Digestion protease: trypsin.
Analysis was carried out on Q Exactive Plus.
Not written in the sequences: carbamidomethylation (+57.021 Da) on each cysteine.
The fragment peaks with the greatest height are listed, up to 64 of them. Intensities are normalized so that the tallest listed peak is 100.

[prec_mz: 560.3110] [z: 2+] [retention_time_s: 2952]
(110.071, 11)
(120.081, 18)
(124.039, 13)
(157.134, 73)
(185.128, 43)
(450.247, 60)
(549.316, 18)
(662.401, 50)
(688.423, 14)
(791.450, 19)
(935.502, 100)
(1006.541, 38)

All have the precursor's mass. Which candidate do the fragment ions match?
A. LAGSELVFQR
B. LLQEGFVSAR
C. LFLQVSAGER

It's A: LAGSELVFQR.

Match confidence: 99%
Ions assigned: Imm-F 120.081; a2+ 157.134; b2+ 185.128; y3+ 450.247; y4+ 549.316; y5+ 662.401; y6+ 791.450; y8+ 935.502; y9+ 1006.541